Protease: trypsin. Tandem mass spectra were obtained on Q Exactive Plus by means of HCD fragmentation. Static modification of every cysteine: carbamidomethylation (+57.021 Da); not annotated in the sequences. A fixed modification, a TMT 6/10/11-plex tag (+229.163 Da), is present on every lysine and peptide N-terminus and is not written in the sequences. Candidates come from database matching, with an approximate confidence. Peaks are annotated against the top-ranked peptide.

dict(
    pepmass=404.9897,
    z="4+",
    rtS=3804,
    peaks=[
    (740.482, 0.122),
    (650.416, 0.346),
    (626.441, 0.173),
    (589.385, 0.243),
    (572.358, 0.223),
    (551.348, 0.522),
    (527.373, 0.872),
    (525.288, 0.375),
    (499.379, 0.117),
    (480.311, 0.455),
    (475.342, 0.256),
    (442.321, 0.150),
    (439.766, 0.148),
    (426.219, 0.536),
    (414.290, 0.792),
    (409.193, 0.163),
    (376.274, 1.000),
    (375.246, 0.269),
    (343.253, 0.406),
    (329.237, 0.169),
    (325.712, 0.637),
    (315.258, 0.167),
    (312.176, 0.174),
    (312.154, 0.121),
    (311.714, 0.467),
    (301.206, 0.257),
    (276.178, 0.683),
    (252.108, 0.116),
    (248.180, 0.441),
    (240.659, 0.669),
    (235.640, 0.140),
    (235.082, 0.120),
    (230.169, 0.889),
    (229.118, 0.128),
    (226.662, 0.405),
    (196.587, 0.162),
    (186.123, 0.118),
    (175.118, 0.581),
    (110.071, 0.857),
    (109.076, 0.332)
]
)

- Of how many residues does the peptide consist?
  12 amino acid residues.

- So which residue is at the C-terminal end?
  The residue is arginine (R).

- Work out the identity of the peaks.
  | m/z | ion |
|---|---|
| 175.118 | y1 +R |
| 312.176 | y2 +H |
| 426.219 | y3 +N |
| 525.288 | y4 +V |
| 343.253 | b1 +L |
| 480.311 | b2 +H |
| 240.659 | b2²⁺ |
| 551.348 | b3 +A |
| 276.178 | b3²⁺ |
| 650.416 | b4 +V |
| 325.712 | b4²⁺ |
| 375.246 | b5²⁺ +V |
| 439.766 | b6²⁺ +E |
| 409.193 | y3-NH3 |
| 315.258 | a1 |
| 229.118 | int VE |
| 252.108 | int NH |
| 110.071 | imm. H |
| 230.169 | whole tag |

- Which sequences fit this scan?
  1. LHAVVETLVNHR, probability 99%

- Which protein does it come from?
  Sorting nexin-1 (Snx1, Q9WV80), residues 326 to 337.